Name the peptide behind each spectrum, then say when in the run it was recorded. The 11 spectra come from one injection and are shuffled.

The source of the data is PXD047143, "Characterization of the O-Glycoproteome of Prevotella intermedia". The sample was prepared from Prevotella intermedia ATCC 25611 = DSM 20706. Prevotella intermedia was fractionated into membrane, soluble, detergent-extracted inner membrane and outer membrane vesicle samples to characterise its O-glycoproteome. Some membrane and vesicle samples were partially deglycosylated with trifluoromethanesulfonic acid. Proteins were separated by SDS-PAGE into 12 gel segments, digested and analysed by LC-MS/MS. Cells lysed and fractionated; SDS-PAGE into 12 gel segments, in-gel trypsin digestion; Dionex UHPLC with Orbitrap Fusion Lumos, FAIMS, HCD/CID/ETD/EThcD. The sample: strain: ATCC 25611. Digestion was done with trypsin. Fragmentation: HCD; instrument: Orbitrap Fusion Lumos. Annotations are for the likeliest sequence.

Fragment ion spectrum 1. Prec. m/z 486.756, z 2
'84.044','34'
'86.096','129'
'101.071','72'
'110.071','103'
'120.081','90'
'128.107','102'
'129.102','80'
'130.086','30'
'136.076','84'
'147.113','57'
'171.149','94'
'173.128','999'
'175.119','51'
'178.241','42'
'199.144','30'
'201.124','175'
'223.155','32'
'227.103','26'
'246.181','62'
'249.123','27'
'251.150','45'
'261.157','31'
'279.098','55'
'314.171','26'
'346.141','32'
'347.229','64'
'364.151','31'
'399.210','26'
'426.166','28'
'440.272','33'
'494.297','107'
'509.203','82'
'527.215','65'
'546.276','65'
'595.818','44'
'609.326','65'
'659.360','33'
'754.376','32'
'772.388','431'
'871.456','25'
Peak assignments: 147.113 is y1 +K; 246.181 is y2 +V; 347.229 is y3 +T; 494.297 is y4 +F; 609.326 is y5 +D; 772.388 is y6 +Y; 871.456 is y7 +V; 201.124 is b2 +TV; 129.102 is y1-18; 130.086 is y1-17; 754.376 is y6-18; 173.128 is a2; 249.123 is int(FT); 279.098 is int(YD); 346.141 is int(DFT-18); 364.151 is int(DFT); 426.166 is int(YDF); 527.215 is int(YDFT); 120.081 is immonium F; 136.076 is immonium Y
Best match: TVYDFTVK 99%
tR = 32.8 min

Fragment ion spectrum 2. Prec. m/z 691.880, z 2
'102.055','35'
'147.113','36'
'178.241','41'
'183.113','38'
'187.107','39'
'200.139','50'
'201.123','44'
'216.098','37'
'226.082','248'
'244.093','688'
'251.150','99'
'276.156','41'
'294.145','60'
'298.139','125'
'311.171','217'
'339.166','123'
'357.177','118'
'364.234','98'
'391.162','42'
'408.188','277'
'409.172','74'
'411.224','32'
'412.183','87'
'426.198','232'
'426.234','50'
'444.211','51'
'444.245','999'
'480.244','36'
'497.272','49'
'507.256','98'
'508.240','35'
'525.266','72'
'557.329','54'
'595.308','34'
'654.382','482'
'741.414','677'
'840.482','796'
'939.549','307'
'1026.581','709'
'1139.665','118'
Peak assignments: 147.113 is y1 +K; 276.156 is y2 +E; 444.245 is y4 +PA; 557.329 is y5 +L; 654.382 is y6 +P; 741.414 is y7 +S; 840.482 is y8 +V; 939.549 is y9 +V; 1026.581 is y10 +S; 1139.665 is y11 +I; 244.093 is b2 +EN; 357.177 is b3 +I; 444.211 is b4 +S; 426.234 is y4-18; 226.082 is b2-18; 339.166 is b3-18; 426.198 is b4-18; 525.266 is b5-18; 102.055 is a1; 216.098 is a2; 183.113 is int(IS-18); 187.107 is int(SV); 201.123 is int(IS); 298.139 is int(PAE); 411.224 is int(LPAE)
Best match: ENISVVSPLPAEK 99%
tR = 36.3 min

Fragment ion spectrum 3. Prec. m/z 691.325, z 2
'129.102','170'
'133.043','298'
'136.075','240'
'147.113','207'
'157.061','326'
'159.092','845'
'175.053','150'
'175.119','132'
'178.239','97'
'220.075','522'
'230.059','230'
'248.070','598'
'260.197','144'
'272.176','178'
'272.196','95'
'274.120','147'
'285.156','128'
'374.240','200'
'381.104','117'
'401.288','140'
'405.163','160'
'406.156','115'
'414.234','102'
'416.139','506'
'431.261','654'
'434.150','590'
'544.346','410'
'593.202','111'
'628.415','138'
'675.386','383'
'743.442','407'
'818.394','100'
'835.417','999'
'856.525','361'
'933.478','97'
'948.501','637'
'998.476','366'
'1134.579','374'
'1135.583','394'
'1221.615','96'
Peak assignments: 147.113 is y1 +K; 260.197 is y2 +L; 374.240 is y3 +N; 431.261 is y4 +G; 544.346 is y5 +I; 675.386 is y6 +M; 835.417 is y7 +C(+57.02); 948.501 is y8 +L; 1134.579 is y9 +W; 1221.615 is y10 +S; 248.070 is b2 +C(+57.02)S; 434.150 is b3 +W; 129.102 is y1-18; 414.234 is y4-17; 818.394 is y7-17; 230.059 is b2-18; 416.139 is b3-18; 133.043 is a1; 220.075 is a2; 406.156 is a3; 274.120 is int(SW); 285.156 is int(IGN); 405.163 is int(LC(+57.02)M); 159.092 is immonium W; 1135.583 is y9 isotope
Best match: C(+57.02)SWLC(+57.02)MIGNLK 99%
tR = 48.8 min

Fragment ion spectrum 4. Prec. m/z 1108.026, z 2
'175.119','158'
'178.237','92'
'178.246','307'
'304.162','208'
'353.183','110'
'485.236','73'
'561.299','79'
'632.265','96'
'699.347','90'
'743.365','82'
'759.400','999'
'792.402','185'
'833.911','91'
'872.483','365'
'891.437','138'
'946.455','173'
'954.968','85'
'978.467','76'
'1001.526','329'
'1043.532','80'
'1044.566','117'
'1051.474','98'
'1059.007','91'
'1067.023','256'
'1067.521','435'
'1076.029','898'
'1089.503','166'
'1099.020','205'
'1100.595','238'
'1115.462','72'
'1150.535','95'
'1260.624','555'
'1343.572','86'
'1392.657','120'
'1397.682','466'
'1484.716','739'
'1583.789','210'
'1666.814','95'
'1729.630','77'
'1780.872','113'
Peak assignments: 175.119 is y1 +R; 304.162 is y2 +E; 561.299 is y4 +KE; 759.400 is y6 +PT; 872.483 is y7 +L; 1001.526 is y8 +E; 1100.595 is y9 +V; 1260.624 is y10 +C(+57.02); 1397.682 is y11 +H; 699.347 is y11(2+); 1484.716 is y12 +S; 1583.789 is y13 +V; 792.402 is y13(2+); 485.236 is b4; 632.265 is b5 +M(+15.99); 1115.462 is b9; 1343.572 is b11 +VE; 1666.814 is y14-64; 1780.872 is y15-64; 353.183 is b3-18; 891.437 is b8-64; 1150.535 is b10-64; 1392.657 is b12-64; 1076.029 is parent-64(2+); 1099.020 is parent-18(2+)
Best match: EIQNM(+15.99)VSHC(+57.02)VELPTKEER 99%
tR = 26.5 min

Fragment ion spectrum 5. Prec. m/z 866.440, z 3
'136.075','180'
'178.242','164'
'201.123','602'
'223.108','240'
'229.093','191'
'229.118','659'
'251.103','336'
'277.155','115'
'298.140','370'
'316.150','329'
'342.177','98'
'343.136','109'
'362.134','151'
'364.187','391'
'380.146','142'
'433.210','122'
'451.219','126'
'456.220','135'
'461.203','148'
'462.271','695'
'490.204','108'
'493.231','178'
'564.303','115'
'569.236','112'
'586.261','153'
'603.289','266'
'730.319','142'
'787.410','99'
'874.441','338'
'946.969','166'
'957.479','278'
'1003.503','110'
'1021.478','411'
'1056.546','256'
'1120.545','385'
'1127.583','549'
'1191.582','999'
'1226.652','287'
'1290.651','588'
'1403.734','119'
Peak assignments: 462.271 is y4; 787.410 is y7 +STH; 874.441 is y8 +S; 1021.478 is y9 +M(+15.99); 1120.545 is y10 +V; 1191.582 is y11 +A; 1290.651 is y12 +V; 1403.734 is y13 +L; 946.969 is y17(2+); 1003.503 is y18(2+) +L; 229.118 is b2 +VE; 316.150 is b3 +S; 342.177 is y6-17(2+); 957.479 is y9-64; 1056.546 is y10-64; 1127.583 is y11-64; 1226.652 is y12-64; 298.140 is b3-18; 461.203 is b4-18; 201.123 is a2; 223.108 is int(SY-28); 229.093 is int(NN); 251.103 is int(SY); 277.155 is int(YL); 343.136 is int(NNN); 362.134 is int(ESY-18); 364.187 is int(SYL); 380.146 is int(ESY); 456.220 is int(NNNL); 490.204 is int(FNNN); 493.231 is int(ESYL); 136.075 is immonium Y
Best match: VESYLLFNNNLVAVM(+15.99)SSTHPFAK 99%
tR = 46.1 min

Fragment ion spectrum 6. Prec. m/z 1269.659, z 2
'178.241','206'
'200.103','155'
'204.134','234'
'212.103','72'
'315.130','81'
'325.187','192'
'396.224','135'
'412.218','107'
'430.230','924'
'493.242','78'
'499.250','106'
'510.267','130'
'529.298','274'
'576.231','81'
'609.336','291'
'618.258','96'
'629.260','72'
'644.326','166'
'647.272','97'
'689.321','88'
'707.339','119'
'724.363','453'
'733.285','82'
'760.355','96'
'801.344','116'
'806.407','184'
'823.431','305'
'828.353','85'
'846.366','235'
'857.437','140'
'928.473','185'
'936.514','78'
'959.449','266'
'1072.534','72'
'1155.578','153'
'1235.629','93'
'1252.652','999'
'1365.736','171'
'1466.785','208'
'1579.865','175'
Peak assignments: 204.134 is y2 +GK; 430.230 is y4 +PE; 529.298 is y5 +V; 644.326 is y6 +D; 857.437 is y8 +NV; 928.473 is y9 +A; 1252.652 is y12 +PNI; 1365.736 is y13 +I; 1466.785 is y14 +T; 1579.865 is y15 +L; 200.103 is b2 +AQ; 618.258 is b6; 733.285 is b7 +D; 846.366 is b8 +L; 959.449 is b9 +L; 1072.534 is b10 +L; 412.218 is y4-18; 1235.629 is y12-17; 828.353 is b8-18; 212.103 is int(PN); 315.130 is int(QAD); 325.187 is int(IPN); 396.224 is int(PNIA); 510.267 is int(PNIAN); 609.336 is int(PNIANV)
Best match: AQADMTDLLLTIPNIANVDVPEGK 99%
tR = 60.6 min

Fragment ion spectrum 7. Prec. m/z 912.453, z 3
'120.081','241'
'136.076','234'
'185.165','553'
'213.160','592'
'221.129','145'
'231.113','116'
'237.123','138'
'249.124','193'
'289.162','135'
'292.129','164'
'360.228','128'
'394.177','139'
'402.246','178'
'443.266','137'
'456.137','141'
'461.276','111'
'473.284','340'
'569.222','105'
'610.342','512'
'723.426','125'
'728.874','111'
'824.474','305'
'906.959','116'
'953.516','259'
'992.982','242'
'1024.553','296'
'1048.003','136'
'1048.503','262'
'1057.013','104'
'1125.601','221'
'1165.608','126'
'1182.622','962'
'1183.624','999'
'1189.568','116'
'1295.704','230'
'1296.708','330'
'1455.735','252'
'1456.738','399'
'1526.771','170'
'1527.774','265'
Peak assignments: 289.162 is y2 +NR; 402.246 is y3 +L; 473.284 is y4 +A; 610.342 is y5 +H; 723.426 is y6 +I; 824.474 is y7 +T; 953.516 is y8 +E; 1024.553 is y9 +A; 1125.601 is y10 +T; 1182.622 is y11 +G; 1295.704 is y12 +I; 1455.735 is y13 +C(+57.02); 1526.771 is y14 +A; 213.160 is b2 +LV; 360.228 is b3 +F; 461.276 is b4 +T; 1048.003 is y20-17(2+); 443.266 is b4-18; 185.165 is a2; 221.129 is int(FT-28); 231.113 is int(FT-18); 249.124 is int(FT); 292.129 is int(YQ); 120.081 is immonium F; 136.076 is immonium Y; 1048.503 is y20-17(2+) isotope; 1183.624 is y11 isotope; 1296.708 is y12 isotope; 1456.738 is y13 isotope; 1527.774 is y14 isotope
Best match: LVFTYQGDGDLAC(+57.02)IGTAETIHALNR 99%
tR = 46.9 min

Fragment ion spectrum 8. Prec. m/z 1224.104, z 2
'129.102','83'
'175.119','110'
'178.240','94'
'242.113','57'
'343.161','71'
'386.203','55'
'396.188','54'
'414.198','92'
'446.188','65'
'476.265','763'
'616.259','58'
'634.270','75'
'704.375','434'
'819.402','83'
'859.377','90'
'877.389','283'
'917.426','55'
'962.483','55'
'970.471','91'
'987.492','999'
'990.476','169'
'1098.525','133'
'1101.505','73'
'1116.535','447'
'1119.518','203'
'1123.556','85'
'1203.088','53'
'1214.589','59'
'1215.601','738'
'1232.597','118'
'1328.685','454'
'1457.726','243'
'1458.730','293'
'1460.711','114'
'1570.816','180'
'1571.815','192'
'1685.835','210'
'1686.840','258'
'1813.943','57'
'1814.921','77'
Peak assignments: 175.119 is y1 +R; 476.265 is y4 +GML; 704.375 is y6 +LD; 819.402 is y7 +D; 987.492 is y9 +PA; 1116.535 is y10 +E; 1215.601 is y11 +V; 1328.685 is y12 +I; 1457.726 is y13 +E; 1570.816 is y14 +L; 1685.835 is y15 +D; 1813.943 is y16 +K; 634.270 is b7; 877.389 is b9 +KD; 990.476 is b10 +L; 1119.518 is b11 +E; 1232.597 is b12 +I; 1460.711 is b14 +VE; 970.471 is y9-17; 1098.525 is y10-18; 242.113 is b3-18; 343.161 is b4-18; 414.198 is b5-18; 616.259 is b7-18; 859.377 is b9-18; 1101.505 is b11-18; 1214.589 is b12-18; 962.483 is a10; 446.188 is int(SDKD); 1458.730 is y13 isotope; 1571.815 is y14 isotope; 1686.840 is y15 isotope
Best match: TTGTASDKDLEIVEPADLDGMLR 99%
tR = 45.4 min

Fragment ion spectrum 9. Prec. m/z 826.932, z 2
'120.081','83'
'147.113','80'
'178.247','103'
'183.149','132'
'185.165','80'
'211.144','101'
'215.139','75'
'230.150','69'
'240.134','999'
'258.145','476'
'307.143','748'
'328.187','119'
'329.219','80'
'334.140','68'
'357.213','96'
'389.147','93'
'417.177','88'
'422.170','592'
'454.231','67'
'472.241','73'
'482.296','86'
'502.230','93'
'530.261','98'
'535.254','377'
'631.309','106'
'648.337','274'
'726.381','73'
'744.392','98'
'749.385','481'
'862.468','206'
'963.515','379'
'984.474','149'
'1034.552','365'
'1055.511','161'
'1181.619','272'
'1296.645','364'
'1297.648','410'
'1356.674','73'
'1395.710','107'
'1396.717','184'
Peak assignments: 147.113 is y1 +K; 307.143 is y2 +C(+57.02); 422.170 is y3 +D; 535.254 is y4 +I; 648.337 is y5 +L; 749.385 is y6 +T; 862.468 is y7 +L; 963.515 is y8 +T; 1034.552 is y9 +A; 1181.619 is y10 +F; 1296.645 is y11 +D; 1395.710 is y12 +V; 258.145 is b3 +GSI; 357.213 is b4 +V; 472.241 is b5 +D; 631.309 is y5-17; 240.134 is b3-18; 454.231 is b5-18; 230.150 is a3; 329.219 is a4; 215.139 is int(TL); 328.187 is int(IVD); 334.140 is int(DFA); 389.147 is int(IDC(+57.02)); 502.230 is int(LIDC(+57.02)); 120.081 is immonium F; 1297.648 is y11 isotope
Best match: GSIVDFATLTLIDC(+57.02)K 99%
tR = 54.6 min

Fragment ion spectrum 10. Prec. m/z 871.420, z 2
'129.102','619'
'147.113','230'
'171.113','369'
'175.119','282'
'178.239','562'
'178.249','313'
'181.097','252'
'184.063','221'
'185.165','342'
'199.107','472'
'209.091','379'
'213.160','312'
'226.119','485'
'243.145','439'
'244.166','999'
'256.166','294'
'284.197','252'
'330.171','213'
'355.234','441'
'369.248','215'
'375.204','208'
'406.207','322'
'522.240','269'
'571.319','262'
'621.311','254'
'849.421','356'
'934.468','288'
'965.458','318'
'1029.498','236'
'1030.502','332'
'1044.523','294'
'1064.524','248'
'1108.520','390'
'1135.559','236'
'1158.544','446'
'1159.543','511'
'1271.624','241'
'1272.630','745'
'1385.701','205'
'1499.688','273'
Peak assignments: 147.113 is y1 +K; 244.166 is y2 +P; 375.204 is y3 +M; 522.240 is y4 +M(+15.99); 621.311 is y5 +V; 849.421 is y7 +LD; 1108.520 is y9 +C(+57.02)V; 1499.688 is y12 +YDI; 243.145 is b2 +NK; 406.207 is b3 +Y; 129.102 is y1-18; 1044.523 is y9-64; 1272.630 is y11-64; 226.119 is b2-17
Best match: NKYDIC(+57.02)VLDVM(+15.99)MPK 95%
tR = 40.4 min

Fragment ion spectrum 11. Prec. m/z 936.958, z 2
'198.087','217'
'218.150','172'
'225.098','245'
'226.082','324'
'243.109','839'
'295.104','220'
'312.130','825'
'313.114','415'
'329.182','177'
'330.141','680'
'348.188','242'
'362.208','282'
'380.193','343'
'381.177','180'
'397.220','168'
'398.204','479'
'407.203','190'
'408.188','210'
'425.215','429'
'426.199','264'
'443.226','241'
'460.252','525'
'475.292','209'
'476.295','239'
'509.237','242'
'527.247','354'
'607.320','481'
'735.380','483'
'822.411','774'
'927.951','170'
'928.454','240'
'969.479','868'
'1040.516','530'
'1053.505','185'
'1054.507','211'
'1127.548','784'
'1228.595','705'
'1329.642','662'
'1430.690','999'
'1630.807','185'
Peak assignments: 218.150 is y2 +AK; 460.252 is y4 +NQ; 607.320 is y5 +F; 735.380 is y7 +GA; 822.411 is y8 +S; 969.479 is y9 +F; 1040.516 is y10 +A; 1127.548 is y11 +S; 1228.595 is y12 +T; 1329.642 is y13 +T; 1430.690 is y14 +T; 1630.807 is y16 +SI; 243.109 is b2 +QN; 330.141 is b3 +S; 443.226 is b4 +I; 329.182 is y3-17; 225.098 is b2-18; 226.082 is b2-17; 312.130 is b3-18; 313.114 is b3-17; 425.215 is b4-18; 426.199 is b4-17; 527.247 is b5-17; 927.951 is parent-18(2+); 928.454 is parent-18(2+) isotope
Best match: QNSITTTSAFSGAFNQAK 99%
tR = 37.1 min